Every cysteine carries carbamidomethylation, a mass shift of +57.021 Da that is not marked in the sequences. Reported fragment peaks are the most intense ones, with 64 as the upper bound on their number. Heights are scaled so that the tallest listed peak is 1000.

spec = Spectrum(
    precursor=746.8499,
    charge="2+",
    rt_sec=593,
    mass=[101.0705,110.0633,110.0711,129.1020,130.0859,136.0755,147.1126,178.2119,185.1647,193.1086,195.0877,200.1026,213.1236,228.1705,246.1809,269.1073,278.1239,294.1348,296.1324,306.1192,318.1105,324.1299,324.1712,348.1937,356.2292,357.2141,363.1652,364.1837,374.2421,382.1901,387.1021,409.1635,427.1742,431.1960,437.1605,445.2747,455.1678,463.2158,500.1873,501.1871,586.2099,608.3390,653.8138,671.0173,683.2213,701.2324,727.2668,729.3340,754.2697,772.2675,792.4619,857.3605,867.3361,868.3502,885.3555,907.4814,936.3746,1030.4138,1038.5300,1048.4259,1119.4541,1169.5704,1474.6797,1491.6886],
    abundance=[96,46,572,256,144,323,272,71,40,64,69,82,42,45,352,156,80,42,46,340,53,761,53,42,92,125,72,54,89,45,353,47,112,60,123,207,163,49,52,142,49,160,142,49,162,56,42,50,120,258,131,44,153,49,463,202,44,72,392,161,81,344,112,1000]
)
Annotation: immonium Q 101.07 | immonium H 110.07 | y1-H2O 129.10 | y1-NH3 130.09 | immonium Y 136.08 | y1 147.11 | internal GH 195.09 | internal AQ 200.10 | y2-H2O 228.17 | y2 246.18 | internal HM 269.11 | a3 296.13 | b3-H2O 306.12 | internal MDA 318.11 | b3 324.13 | internal ALY 348.19 | y3-H2O 356.23 | y3-NH3 357.21 | internal YAQ 363.17 | y3 374.24 | a4 427.17 | internal MDAL 431.20 | b4-H2O 437.16 | y4 445.27 | b4 455.17 | internal DALY 463.22 | b5 586.21 | y5 608.34 | y11++ 653.81 | b6-H2O 683.22 | b6 701.23 | b7-H2O 754.27 | b7 772.27 | y7 792.46 | a8 857.36 | b8-H2O 867.34 | b8 885.36 | y8 907.48 | b9-H2O 1030.41 | y9 1038.53 | b9 1048.43 | b10 1119.45 | y10 1169.57
Candidates:
  EGHMMDALYAQVK (prob. 99%)
Formula: C64H101N17O20S2 | Monoisotopic mass: 1491.6850 Da | Bond coverage: 11 of 12 | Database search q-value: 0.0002 | Observed mass: 1491.685 Da

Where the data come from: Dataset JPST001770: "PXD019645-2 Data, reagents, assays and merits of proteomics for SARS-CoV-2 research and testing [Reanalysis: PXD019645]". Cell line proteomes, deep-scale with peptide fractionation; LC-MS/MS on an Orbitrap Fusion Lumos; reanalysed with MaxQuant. Cleavage enzyme: trypsin. Run on Orbitrap Fusion Lumos.